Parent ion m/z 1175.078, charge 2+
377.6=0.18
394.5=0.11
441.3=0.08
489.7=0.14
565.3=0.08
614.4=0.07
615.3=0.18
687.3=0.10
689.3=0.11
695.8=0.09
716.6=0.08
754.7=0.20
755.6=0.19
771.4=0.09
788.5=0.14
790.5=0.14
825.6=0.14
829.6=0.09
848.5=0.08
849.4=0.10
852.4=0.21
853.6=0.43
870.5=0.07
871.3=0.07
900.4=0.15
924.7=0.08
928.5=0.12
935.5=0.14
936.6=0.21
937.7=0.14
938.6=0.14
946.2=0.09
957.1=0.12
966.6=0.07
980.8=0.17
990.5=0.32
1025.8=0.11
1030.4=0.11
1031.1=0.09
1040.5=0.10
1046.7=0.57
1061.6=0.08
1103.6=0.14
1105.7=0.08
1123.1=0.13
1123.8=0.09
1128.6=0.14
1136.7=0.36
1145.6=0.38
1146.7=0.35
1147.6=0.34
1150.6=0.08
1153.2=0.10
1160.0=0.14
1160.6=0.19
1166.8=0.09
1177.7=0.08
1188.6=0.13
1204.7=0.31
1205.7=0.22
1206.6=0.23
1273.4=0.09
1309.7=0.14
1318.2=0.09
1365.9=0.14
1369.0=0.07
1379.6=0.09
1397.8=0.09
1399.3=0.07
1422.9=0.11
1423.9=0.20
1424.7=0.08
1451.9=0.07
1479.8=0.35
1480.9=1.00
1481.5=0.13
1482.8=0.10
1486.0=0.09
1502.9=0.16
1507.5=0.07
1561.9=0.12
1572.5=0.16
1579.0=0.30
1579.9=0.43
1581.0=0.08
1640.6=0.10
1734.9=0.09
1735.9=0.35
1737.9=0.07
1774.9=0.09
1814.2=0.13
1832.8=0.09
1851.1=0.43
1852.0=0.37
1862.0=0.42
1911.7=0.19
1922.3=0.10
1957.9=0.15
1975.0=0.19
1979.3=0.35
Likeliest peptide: SGNIGAN(deam)GVVGGGYPLSC(cam)GAALTQK
ID confidence: 70%
Lower-ranked matches: SGN(deam)IGANGVVGGGYPLSC(cam)GAALTQK (confidence 10%)
Same sequence; the site is what is uncertain.
Measured neutral mass: 2348.141 Da
Fragment assignments, assuming the first: [(853.6, "b10-NH3"), (1145.6, "y11"), (1479.8, "y15"), (1204.7, "b14"), (1579.0, "y16"), (1205.7, "b14 13C"), (852.4, "b10-H2O"), (615.3, "b7"), (1128.6, "y11-NH3"), (1365.9, "y13"), (935.5, "y9"), (1561.9, "y16-NH3"), (1422.9, "y14"), (1734.9, "y18"), (771.4, "b9"), (1397.8, "b16-NH3"), (848.5, "y8"), (614.4, "y6-NH3"), (870.5, "b10"), (966.6, "b12-H2O")]

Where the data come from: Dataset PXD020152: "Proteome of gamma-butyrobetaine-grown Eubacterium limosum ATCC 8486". The analysed material came from Eubacterium limosum. Sample conditions: strain: ATCC 8486; genome: CP019962.1; material: cells; treatment: gamma-butyrobetaine as growth substrate; dose: 50 mM; medium: defined anaerobic low salt medium. Digestion protease: trypsin. What were the spectra measured on? Orbitrap Fusion. Fragments were measured at unit resolution, so match them within 0.5 m/z.